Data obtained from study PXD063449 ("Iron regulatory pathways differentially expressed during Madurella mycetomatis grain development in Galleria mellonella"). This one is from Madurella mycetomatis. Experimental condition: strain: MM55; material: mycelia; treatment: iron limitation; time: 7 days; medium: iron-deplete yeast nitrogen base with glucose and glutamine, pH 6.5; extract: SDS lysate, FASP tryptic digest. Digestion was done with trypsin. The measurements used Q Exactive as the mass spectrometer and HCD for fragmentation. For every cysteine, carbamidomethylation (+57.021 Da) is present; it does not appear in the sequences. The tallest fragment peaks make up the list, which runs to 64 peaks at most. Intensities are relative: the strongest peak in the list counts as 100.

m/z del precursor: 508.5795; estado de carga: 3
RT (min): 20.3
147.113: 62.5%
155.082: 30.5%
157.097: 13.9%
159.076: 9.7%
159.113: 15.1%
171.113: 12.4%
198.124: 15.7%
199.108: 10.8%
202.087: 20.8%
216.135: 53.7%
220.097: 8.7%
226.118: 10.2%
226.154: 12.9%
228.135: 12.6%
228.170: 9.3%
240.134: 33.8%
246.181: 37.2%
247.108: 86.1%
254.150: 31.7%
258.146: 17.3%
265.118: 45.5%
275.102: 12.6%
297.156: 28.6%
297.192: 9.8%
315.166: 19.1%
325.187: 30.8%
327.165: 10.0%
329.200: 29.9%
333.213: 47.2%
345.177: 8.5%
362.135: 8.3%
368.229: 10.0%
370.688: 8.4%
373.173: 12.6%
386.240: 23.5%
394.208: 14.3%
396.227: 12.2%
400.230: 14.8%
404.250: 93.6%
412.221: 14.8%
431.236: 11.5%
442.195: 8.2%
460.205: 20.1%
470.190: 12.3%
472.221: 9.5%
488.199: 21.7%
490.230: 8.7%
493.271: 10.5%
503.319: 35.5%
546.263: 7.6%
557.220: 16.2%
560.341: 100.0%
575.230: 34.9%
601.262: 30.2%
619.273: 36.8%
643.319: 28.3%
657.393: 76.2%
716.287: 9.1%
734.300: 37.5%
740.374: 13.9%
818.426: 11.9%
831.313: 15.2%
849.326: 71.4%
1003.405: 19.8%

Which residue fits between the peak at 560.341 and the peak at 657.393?
Here the gap is 97.052, a match for proline (P) with its residue mass of 97.053.

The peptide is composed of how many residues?
Length: 14 residues.

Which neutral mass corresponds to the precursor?
(m/z − 1.00728) × 3 = 1522.717 Da.

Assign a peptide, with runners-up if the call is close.
EYSKEDDPGVASVK (confident)

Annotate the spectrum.
147.11 y1
155.08 PG internal
157.10 GV internal
159.08 AS internal
171.11 VA internal
198.12 SK-18 internal
216.14 SK internal
228.14 GVA internal
228.17 y2-18
240.13 KE-18 internal
246.18 y2
254.15 PGV internal
258.15 KE internal
265.12 a2
275.10 b2-18
315.17 GVAS internal
325.19 PGVA internal
327.17 SKE-18 internal
329.20 y7^2
333.21 y3
345.18 SKE internal
362.14 b3-18
373.17 KED internal
386.24 y4-18
404.25 y4
412.22 PGVAS internal
460.21 SKED internal
488.20 KEDD internal
490.23 b4-18
503.32 y5
560.34 y6
619.27 b5-18
657.39 y7
734.30 b6-18
849.33 b7-18
1003.41 b9-18

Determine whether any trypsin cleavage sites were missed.
Yes, 1; the enzyme did not cut after K4.

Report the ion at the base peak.
m/z 560.341 represents y6, namely the last 6 residues (GVASVK), charge 1+.

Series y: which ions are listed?
y1, y2, y3, y4, y5, y6 and y7.

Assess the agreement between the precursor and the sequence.
Theoretical m/z = 508.5790, thus error = +1.0 ppm.